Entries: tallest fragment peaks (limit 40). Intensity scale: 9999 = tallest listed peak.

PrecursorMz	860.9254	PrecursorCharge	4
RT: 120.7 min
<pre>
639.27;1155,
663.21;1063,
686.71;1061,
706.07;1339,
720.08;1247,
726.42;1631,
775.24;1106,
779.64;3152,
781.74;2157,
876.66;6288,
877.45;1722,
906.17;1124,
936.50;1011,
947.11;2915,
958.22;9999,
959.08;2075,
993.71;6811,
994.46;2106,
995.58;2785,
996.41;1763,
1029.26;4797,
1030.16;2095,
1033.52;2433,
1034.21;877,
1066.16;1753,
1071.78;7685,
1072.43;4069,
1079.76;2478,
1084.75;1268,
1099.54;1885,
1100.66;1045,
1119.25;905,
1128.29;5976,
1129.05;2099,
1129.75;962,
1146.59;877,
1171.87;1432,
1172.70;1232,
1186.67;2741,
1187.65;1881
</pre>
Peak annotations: 706.07 -> y11^2; 779.64 -> y12^2; 876.66 -> y14^2; 958.22 -> y15^2; 993.71 -> y16^2; 1029.26 -> y17^2; 1079.76 -> y18^2; 1128.29 -> y19^2; 1171.87 -> y20^2; 1071.78 -> y27^3; 726.42 -> b6; 1099.54 -> b9; 1186.67 -> b10; 936.50 -> b8 or y7-H2O; 1100.66 -> b9 13C; 1187.65 -> b10 13C
Best candidate: DLDLLRPIYSPTAAYGHFGRNEESFTWER (98%)
Elemental formula: C156H226N42O47
Monoisotopic mass: 3439.6586 Da
Mass error: +4.0 ppm
Matched intensity: 60%
Bonds covered: 11 of 28
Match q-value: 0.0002
Measured neutral mass: 3439.672 Da
Residues whose order the peaks leave open: D1-L2, D3-R6, P7-Y9, G16-H17, G19-R29

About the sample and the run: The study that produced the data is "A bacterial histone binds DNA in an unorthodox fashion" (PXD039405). Recorded for this sample: organism: Bdellovibrio bacteriovorus; material: cells; extract: sucrose gradient top fraction (soluble cytosolic proteins); method: LTQ Orbitrap Velos, CID, 120 min stepped gradient. The digestion used trypsin. Fragmentation was done with CID. Low-resolution MS/MS; allow 0.5 m/z on fragment masses.